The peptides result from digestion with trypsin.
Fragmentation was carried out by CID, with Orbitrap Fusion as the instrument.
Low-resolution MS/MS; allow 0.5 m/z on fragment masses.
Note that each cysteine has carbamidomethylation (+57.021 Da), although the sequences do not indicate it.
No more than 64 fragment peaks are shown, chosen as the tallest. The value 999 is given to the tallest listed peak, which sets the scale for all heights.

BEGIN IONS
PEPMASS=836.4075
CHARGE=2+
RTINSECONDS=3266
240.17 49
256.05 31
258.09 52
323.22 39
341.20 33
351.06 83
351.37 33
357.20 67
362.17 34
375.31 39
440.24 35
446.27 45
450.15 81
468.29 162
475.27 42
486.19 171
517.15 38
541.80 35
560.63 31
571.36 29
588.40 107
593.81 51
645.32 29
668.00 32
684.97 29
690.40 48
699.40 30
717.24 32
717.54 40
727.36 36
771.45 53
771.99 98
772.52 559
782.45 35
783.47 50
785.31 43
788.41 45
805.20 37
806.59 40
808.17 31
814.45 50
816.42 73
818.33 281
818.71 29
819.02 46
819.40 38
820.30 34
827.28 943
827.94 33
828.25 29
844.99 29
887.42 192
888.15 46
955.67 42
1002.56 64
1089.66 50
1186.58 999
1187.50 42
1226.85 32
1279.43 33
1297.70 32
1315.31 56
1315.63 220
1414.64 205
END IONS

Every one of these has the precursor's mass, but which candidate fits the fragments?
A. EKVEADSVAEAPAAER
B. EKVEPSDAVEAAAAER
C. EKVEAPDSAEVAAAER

(B)
Counting the matched b and y ions gives 14 for A, 22 for B and 15 for C.

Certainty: 99%
Matched peaks: 1186.58 [y12], 827.28 [precursor-18(2+)], 1315.63 [y13], 1414.64 [y14], 887.42 [y9], 486.19 [b4], 468.29 [b4-18], 588.40 [y6], 771.99 [y15(2+)], 816.42 [y8], 1002.56 [y10], 258.09 [b2], 593.81 [y12(2+)], 1089.66 [y11], 240.17 [b2-18], 446.27 [y4], 785.31 [b7], 1187.50 [y12 13C], 375.31 [y3], 517.15 [y5], 1297.70 [b13], 717.24 [y7], 571.36 [y6-17]